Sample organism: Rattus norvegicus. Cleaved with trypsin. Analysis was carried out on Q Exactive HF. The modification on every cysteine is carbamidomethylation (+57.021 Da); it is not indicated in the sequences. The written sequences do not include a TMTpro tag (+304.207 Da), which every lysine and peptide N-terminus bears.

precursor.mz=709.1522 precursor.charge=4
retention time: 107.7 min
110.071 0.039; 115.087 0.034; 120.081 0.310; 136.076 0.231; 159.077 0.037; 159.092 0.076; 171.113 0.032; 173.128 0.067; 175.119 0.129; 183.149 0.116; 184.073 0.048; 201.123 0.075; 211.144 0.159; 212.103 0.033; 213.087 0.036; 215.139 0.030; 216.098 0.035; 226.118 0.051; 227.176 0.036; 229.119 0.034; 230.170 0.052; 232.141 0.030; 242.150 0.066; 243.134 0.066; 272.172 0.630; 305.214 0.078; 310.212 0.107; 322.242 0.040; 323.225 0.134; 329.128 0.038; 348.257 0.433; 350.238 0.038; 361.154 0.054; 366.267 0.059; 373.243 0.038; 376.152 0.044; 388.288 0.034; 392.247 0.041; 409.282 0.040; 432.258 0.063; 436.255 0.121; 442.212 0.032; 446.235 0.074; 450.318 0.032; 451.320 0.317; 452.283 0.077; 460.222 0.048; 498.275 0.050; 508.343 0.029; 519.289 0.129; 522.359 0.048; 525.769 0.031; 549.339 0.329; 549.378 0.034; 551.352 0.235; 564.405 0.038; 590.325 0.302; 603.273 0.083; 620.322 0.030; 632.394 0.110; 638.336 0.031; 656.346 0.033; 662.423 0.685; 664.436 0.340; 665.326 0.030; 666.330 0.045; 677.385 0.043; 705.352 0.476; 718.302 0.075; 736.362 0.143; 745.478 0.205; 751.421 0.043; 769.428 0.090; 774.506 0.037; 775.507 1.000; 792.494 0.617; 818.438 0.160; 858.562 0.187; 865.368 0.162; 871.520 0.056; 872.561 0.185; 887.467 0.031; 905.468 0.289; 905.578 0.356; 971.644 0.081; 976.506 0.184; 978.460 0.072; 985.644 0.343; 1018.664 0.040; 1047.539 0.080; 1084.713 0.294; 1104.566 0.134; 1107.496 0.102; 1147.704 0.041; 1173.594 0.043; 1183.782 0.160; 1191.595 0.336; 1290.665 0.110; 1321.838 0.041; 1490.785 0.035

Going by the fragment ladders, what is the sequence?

Charge 4+ and m/z 709.1522 put the neutral mass of the precursor at 2832.580 Da.

y fragments, read from the C-terminus, starting with one water and one proton (19.018):
y1 175.119: +156.101 = R
y2 232.141: +57.022 = G
y4 432.258: +200.117 = possibly L/I + S, or T + V (order not shown)
y5 519.289: +87.031 = S
y6 590.325: +71.036 = A
y7 705.352: +115.027 = D
y8 818.438: +113.086 = L/I
y9 905.468: +87.030 = S
y10 976.506: +71.038 = A
y11 1047.539: +71.033 = A
y12 1104.566: +57.027 = G
y13 1191.595: +87.029 = S
y14 1290.665: +99.070 = V
y16 1490.785: +200.120 = possibly L/I + S, or T + V (order not shown)
Mass difference, last y ion to MH+: 1342.80 = a gap, left open

We read the b series from the N-terminus, starting from a proton (1.007):
b1 436.255: +435.248 = M with the terminal +304.21
b2 549.339: +113.084 = L/I
b3 662.423: +113.084 = L/I
b4 775.507: +113.084 = L/I
b5 872.561: +97.054 = P
b6 985.644: +113.083 = L/I
b7 1084.713: +99.069 = V
b8 1183.782: +99.069 = V

Joining the ladders at b 1183.782 and y 1490.785: 160.03 = C(+57.02)

Result: MLLLPLVVC[gap 200.120]VSGAASLDAS[gap 200.117]GR, incomplete where a mass is shown. L = Leu or Ile.

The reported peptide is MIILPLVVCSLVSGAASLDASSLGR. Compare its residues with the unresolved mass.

SL accounts for the 200.120 gap (calc. 200.116).
SL accounts for the 200.117 gap (calc. 200.116).
The peptide's calculated mass is 2832.578 Da.

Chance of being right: 99%
Ions assigned: 775.51 (b4), 662.42 (b3), 705.35 (y7), 985.64 (b6), 1191.60 (y13), 549.34 (b2), 590.33 (y6), 1084.71 (b7), 905.47 (y9), 872.56 (b5), 976.51 (y10), 1183.78 (b8), 818.44 (y8), 211.14 (LP internal), 1104.57 (y12), 519.29 (y5), 175.12 (y1), 436.26 (b1), 183.15 (LP-CO internal), 1290.67 (y14), 310.21 (PLV internal), 1047.54 (y11), 305.21 (cleaved tag), 201.12 (SL internal), 173.13 (SL-CO internal), 432.26 (y4), 361.15 (CSL internal), 460.22 (VCSL internal), 1173.59 (y13-H2O), 409.28 (PLVV internal), 159.08 (AS internal), 227.18 (II internal), 216.10 (SGA internal), 1490.79 (y16), 229.12 (LD internal), 656.35 (PLVVCS internal), 171.11 (LG internal), 887.47 (y9-H2O), 232.14 (y2)
Probably co-isolated: FVLQLLELFDSEDPR, charge 3, m/z 709.05; its peaks: 272.17 (y2), 551.35 (b2), 603.27 (y5), 664.44 (b3), 718.30 (y6), 792.49 (b4), 865.37 (y7), 905.58 (b5), 978.46 (y8), 1018.66 (b6), 1107.50 (y9), 1147.70 (b7)